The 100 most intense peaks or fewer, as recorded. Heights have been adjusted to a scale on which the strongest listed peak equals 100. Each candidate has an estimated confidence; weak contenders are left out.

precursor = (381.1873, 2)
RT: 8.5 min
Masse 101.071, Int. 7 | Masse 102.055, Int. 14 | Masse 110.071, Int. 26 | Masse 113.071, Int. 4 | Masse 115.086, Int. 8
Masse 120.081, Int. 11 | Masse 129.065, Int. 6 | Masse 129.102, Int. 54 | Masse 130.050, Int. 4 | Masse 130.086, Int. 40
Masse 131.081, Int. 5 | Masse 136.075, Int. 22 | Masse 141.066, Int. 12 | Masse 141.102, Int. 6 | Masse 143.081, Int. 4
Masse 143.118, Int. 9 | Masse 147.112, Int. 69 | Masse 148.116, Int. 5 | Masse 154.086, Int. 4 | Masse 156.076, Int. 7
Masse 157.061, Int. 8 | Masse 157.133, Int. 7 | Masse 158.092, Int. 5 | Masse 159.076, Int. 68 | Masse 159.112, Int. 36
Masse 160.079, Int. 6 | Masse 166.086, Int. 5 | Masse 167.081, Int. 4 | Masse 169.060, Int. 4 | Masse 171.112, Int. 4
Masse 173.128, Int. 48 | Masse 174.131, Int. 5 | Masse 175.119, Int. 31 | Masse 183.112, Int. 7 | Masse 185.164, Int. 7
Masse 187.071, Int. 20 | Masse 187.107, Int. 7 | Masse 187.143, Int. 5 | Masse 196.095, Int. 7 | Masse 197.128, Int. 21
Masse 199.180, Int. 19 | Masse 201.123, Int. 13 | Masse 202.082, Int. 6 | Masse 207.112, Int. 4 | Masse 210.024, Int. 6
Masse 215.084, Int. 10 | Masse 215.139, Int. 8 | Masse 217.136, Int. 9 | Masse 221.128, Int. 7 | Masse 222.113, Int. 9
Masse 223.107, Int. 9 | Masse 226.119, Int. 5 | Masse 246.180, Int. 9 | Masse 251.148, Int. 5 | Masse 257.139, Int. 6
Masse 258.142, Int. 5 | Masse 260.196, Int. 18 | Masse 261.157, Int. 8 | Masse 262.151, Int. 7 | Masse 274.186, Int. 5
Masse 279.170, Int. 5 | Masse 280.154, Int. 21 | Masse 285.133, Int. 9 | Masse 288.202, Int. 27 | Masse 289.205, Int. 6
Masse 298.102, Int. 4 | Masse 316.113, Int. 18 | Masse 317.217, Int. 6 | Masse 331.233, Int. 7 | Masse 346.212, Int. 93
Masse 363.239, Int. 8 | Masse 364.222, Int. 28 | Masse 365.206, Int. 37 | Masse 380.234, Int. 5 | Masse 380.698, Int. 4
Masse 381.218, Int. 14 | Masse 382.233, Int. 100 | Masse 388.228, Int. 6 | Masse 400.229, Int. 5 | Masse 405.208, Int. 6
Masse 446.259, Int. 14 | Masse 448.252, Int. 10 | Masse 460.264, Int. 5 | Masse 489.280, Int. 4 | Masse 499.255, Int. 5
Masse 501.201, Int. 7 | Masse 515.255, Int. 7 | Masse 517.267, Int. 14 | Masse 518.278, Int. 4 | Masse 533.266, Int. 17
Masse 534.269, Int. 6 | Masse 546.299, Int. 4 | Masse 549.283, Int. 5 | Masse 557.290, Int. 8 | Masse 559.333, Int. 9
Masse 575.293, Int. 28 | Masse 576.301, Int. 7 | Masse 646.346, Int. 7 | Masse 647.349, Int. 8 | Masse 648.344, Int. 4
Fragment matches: 147.112 y1+; 260.196 y2+; 331.233 y3+; 446.259 y4+; 187.071 b2+; 316.113 b3+; 129.102 y1-H2O+; 130.086 y1-NH3+; 557.290 y5-H2O+; 169.060 b2-H2O+; 298.102 b3-H2O+; 159.076 a2+; 102.055 imm. E; 148.116 y1+ 13C; 160.079 a2+ 13C
Assignment: DAEDAIK
Confidence: high
Precursor error: -0.3 ppm
Intensity explained: 26%
Backbone bonds with an ion: 5 of 6
Neutral mass: 760.360 Da
Order not fixed by the main ion series: D1-A2

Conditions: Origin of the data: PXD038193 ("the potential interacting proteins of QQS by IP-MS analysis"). Derived from Arabidopsis thaliana. Digestion was done with trypsin. Tandem mass spectra were obtained on LTQ by means of HCD fragmentation.